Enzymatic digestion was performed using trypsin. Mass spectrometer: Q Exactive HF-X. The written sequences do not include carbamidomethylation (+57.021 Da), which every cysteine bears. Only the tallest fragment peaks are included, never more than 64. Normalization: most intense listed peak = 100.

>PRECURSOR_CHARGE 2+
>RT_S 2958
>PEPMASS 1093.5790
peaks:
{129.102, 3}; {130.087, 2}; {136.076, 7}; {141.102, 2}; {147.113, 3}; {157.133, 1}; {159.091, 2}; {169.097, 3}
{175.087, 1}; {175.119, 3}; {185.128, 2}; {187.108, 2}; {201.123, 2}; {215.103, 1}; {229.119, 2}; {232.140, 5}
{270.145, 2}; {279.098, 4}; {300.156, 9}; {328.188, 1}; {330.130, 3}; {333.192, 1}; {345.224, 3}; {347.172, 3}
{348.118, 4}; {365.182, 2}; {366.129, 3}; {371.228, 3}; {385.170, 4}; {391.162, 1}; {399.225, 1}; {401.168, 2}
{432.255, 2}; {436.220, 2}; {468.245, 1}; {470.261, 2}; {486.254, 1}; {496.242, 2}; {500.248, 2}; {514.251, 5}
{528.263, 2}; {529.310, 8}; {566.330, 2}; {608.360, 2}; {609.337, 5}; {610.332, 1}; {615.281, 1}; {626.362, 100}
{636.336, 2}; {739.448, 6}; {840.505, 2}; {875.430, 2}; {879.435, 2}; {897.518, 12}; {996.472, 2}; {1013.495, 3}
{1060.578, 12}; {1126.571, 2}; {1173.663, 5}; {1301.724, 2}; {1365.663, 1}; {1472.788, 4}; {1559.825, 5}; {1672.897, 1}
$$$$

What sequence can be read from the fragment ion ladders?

In neutral form, the 2+ precursor at m/z 1093.5790 has a mass of 2185.143 Da.

Start at 19.018 (water plus a proton) and follow the y series from the C-terminus:
y1 175.119: +156.101 = R
y2 232.140: +57.021 = G
y3 345.224: +113.084 = L/I
y4 432.255: +87.031 = S
y5 529.310: +97.055 = P
y6 626.362: +97.052 = P
y7 739.448: +113.086 = L/I
y9 897.518: +158.070 = possibly A + S, or G + T (order not shown)
y10 1060.578: +163.060 = Y
y11 1173.663: +113.085 = L/I
y12 1301.724: +128.061 = Q
y14 1472.788: +171.064 = possibly G + N (order not shown)
y15 1559.825: +87.037 = S
y16 1672.897: +113.072 = L/I
Last y ion to MH+: 513.25 = a gap (residues unknown)

b series from the N-terminal end, starting value H+ (1.007):
b2 185.128: +184.121 = possibly A + L/I (order not shown)
b3 300.156: +115.028 = D
b4 399.225: +99.069 = V
b5 514.251: +115.026 = D
b 1013.495: +499.244 = a gap (residues unknown)
b 1126.571: +113.076 = L/I

Sequence with mass gaps: <184.121>DVDLS<171.064>QLY<158.070>LPPSLGR. L stands for leucine or isoleucine, which have the same mass.

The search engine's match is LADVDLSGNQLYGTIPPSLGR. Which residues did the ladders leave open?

The gap of 184.121 is LA, calculated 184.121.
The gap of 171.064 is GN, calculated 171.064.
The gap of 158.070 is GT, calculated 158.069.
Calculated mass 2185.138 Da; observed 2185.143 Da.

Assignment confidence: secure, 99%
Fragment annotation:
- 626.362: y6
- 897.518: y9
- 1060.578: y10
- 300.156: b3
- 529.310: y5
- 136.076: imm. Y
- 739.448: y7
- 232.140: y2
- 1173.663: y11
- 609.337: y6-NH3
- 1559.825: y15
- 514.251: b5
- 1472.788: y14
- 1013.495: b10
- 175.119: y1
- 371.228: a4
- 330.130: internal DVD
- 345.224: y3
- 1301.724: y12
- 185.128: b2
- 401.168: internal ADVD
- 187.108: internal DV-CO
- 996.472: b10-NH3
- 201.123: internal LS
- 432.255: y4
- 496.242: b5-H2O
- 1126.571: b11
- 229.119: internal DL
- 328.188: internal VDL
- 215.103: internal DV
- 157.133: a2
- 399.225: b4
- 486.254: a5
- 1672.897: y16